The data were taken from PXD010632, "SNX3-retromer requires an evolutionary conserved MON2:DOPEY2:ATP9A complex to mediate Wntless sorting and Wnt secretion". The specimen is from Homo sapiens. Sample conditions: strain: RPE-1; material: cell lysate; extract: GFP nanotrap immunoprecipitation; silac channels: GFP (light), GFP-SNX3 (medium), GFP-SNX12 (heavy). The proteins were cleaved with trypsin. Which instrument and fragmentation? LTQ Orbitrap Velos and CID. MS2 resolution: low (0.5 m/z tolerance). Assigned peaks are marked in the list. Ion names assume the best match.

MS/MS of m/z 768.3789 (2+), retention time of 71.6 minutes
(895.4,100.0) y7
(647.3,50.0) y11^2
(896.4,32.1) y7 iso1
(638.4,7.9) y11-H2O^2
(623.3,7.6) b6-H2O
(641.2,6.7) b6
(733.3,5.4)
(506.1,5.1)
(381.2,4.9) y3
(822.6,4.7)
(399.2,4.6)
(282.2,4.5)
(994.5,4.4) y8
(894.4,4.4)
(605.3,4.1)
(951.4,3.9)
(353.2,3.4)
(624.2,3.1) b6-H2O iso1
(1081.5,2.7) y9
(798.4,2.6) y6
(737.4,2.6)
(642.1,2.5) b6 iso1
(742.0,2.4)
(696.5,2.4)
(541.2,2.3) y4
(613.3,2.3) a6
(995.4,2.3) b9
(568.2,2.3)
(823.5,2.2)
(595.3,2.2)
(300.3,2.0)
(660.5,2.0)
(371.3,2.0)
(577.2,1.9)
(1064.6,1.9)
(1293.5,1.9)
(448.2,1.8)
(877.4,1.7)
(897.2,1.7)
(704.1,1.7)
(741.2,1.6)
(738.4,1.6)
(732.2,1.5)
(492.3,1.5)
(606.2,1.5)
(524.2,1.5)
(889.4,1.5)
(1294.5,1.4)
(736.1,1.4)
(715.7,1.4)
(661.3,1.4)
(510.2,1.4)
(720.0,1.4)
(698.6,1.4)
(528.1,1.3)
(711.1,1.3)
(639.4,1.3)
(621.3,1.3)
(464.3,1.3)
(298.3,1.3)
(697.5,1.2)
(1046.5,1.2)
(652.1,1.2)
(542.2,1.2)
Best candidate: ELPDSVPQEC(cam)TVR(+6)
P(correct): 99%
Alternative assignments: -
Modified residues: carbamidomethylation on C10 and a heavy SILAC label on R13; Elemental formula: C57[13C]6H104N18O24S; Theoretical neutral mass: 1534.7393 Da; Matched intensity: 69%; Bond coverage: 7 of 12; Measured neutral mass: 1534.743 Da; Residues the ladder does not order: E1-L2, P3-D4, Q8-E9, T11-R13